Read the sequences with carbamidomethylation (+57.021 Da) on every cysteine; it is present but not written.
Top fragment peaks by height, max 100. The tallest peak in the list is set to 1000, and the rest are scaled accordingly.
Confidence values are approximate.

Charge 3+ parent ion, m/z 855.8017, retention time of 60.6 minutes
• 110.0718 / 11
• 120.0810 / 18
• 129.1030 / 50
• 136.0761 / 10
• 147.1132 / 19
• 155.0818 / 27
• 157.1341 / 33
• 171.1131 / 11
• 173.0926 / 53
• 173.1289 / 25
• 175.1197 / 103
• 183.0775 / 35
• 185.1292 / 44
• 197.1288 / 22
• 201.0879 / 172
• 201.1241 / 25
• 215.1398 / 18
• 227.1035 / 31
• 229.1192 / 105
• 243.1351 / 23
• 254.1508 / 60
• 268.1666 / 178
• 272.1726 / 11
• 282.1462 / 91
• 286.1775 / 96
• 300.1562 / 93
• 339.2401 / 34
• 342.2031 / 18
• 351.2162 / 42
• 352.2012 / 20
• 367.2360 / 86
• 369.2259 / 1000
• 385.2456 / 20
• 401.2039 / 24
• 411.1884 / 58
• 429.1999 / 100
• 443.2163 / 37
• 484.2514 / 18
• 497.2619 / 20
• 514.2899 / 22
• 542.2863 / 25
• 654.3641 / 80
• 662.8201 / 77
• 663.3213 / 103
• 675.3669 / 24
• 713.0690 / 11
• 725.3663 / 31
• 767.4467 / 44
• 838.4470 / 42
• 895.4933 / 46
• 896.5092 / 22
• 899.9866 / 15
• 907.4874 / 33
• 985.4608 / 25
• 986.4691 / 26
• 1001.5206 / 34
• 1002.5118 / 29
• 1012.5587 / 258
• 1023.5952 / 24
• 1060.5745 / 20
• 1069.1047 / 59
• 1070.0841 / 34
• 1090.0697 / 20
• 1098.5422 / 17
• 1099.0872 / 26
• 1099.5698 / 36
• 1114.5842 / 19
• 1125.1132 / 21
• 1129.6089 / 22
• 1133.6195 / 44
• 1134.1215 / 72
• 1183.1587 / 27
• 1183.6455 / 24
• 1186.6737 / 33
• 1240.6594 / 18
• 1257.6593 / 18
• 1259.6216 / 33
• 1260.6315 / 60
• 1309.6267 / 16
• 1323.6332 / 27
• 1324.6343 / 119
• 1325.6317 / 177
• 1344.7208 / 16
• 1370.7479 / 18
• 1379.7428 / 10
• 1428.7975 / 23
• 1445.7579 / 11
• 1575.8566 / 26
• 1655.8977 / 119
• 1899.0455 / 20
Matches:
1. EAVELPLTHFELYKQIGIDPPR | 0.99
Modified residues: none
Formula: C119H185N29O34
Explained intensity: 61%
Protein match: 26S proteasome regulatory subunit 6B (PSMC4, P43686)
Residues whose order the peaks leave open: E1-A2, P6-L7, T8-H9, E11-L12, G17-I18
Assigned peaks: 110.0718 H immonium; 120.0810 F immonium; 136.0761 Y immonium; 171.1131 int(AV); 173.0926 a2; 175.1197 y1; 183.0775 b2-H2O; 197.1288 int(LT-H2O); 201.0879 b2; 201.1241 int(VE-CO); 215.1398 int(LT); 229.1192 int(VE); 243.1351 int(EL); 272.1726 y2; 282.1462 b3-H2O; 300.1562 b3; 342.2031 int(VEL); 351.2162 y3-H2O; 352.2012 y3-NH3; 369.2259 y3; 401.2039 a4; 411.1884 b4-H2O; 429.1999 b4; 484.2514 y4; 514.2899 a5; 542.2863 b5; 654.3641 y6; 725.3663 int(PLTHFE); 767.4467 y7; 895.4933 y8; 899.9866 b15^2; 907.4874 y15^2; 1012.5587 y17^2; 1023.5952 y9; 1060.5745 y18-NH3^2; 1069.1047 y18^2; 1090.0697 b19-H2O^2; 1099.0872 b19^2; 1125.1132 y19-NH3^2; 1133.6195 y19^2; 1134.1215 y19^2 isotope; 1183.1587 y20^2; 1186.6737 y10; 1379.7428 b12; 1428.7975 y12; 1575.8566 y13

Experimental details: This one is from Homo sapiens. Digestion of the proteins employed trypsin. Fragmentation used: HCD.